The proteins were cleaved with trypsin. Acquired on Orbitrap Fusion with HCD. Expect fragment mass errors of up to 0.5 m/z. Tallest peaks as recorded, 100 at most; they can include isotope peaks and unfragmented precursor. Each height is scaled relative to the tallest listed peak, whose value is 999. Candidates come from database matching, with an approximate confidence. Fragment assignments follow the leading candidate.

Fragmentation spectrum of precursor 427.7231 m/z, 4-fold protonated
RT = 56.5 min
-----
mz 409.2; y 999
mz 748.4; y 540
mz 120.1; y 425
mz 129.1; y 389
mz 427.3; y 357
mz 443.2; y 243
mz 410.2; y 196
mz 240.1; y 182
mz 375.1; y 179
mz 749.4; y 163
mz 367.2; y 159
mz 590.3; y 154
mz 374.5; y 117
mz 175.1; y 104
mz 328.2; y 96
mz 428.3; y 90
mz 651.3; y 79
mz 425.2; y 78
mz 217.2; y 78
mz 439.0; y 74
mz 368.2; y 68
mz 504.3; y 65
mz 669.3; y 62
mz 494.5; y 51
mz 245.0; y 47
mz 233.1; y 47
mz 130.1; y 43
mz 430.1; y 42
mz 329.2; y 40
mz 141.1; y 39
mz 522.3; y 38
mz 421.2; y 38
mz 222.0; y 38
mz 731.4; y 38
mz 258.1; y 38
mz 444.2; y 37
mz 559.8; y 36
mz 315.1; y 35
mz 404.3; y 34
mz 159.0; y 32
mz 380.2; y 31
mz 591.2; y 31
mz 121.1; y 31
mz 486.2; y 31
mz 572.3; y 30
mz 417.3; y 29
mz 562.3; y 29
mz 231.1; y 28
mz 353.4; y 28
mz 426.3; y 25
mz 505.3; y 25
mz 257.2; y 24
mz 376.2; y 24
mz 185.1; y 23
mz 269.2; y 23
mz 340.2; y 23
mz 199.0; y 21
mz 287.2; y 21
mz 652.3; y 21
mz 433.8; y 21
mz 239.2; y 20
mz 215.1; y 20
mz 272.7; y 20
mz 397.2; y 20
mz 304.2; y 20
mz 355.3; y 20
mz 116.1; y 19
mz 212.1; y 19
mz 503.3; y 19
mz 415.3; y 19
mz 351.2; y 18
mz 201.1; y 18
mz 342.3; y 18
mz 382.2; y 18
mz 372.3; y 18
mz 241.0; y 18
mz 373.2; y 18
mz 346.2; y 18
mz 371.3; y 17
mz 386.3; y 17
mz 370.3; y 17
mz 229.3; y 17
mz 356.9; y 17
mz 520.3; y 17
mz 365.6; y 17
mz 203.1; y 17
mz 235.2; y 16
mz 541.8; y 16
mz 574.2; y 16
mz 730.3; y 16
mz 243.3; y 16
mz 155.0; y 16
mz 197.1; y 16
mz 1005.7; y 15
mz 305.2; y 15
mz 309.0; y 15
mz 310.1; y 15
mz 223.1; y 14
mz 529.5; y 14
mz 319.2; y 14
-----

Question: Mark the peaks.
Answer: 120.1 imm F; 129.1 b3++; 175.1 y1+; 239.2 b3-H2O+; 240.1 b3-NH3+; 257.2 b3+; 328.2 b4+; 374.5 y6++; 375.1 y3+; 376.2 y3+ M+1; 425.2 b5-H2O+; 443.2 b5+; 444.2 b5+ M+1; 504.3 y4+; 505.3 y4+ M+1; 559.8 y9++; 572.3 b6-H2O+; 590.3 b6+; 591.2 b6+ M+1; 651.3 y5+; 652.3 y5+ M+1; 748.4 y6+; 749.4 y6+ M+1

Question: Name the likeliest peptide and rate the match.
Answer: KGAADFIEKPFEAER
Confidence in the match: firm

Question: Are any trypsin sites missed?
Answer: 1, on the C-terminal side of K1.